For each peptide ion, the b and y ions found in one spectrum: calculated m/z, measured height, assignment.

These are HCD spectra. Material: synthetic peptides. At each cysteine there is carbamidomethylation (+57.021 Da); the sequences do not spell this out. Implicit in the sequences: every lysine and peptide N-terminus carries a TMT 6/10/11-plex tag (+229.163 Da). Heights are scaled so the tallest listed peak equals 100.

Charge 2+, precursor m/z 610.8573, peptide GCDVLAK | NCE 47
287.192 11 b1+
376.276 30 y1+
447.222 8 b2+
447.313 18 y2+
560.397 9 y3+
562.249 100 b3+
659.465 10 y4+
661.318 28 b4+
774.402 12 b5+
845.439 5 b6+

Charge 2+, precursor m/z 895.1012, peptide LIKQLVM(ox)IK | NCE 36
343.254 68 b1+
376.276 100 y1+
456.338 43 b2+
471.331 7 b4++
489.360 40 y2+
527.873 19 b5++
577.407 28 b6++
636.395 18 y3+
650.925 17 b7++
667.436 8 y7++
707.467 5 b8++
723.978 12 y8++
735.464 9 y4+
813.596 64 b3+
848.548 8 y5+
941.655 61 b4+
976.606 10 y6+
1054.739 72 b5+
1153.807 92 b6+
1300.843 13 b7+
1333.864 11 y7+
1413.927 10 b8+
1446.948 6 y8+

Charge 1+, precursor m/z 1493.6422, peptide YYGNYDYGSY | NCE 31
393.234 34 b1+
556.297 23 b2+
613.318 15 b3+
727.361 34 b4+
890.425 16 b5+
1005.452 100 b6+
1101.416 1 y9+
1168.515 15 b7+
1225.536 14 b8+
1312.568 10 b9+

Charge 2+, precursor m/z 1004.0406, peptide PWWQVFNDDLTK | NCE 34
376.276 71 y1+
477.323 43 y2+
513.302 71 b2+
590.407 100 y3+
699.382 57 b3+
705.434 71 y4+
820.461 14 y5+
827.440 86 b4+
926.509 57 b5+
934.504 29 y6+
1073.577 29 b6+
1081.573 57 y7+
1180.641 29 y8+
1302.647 14 b8+
1308.700 29 y9+
1417.674 29 b9+
1494.779 14 y10+

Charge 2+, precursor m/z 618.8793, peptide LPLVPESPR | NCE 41
175.119 16 y1+
272.172 16 y2+
343.254 64 b1+
359.204 32 y3+
440.307 6 b2+
488.246 1 y4+
553.391 32 b3+
585.299 35 y5+
652.460 30 b4+
684.367 9 y6+
797.452 6 y7+
878.555 3 b6+
894.504 100 y8+
965.587 1 b7+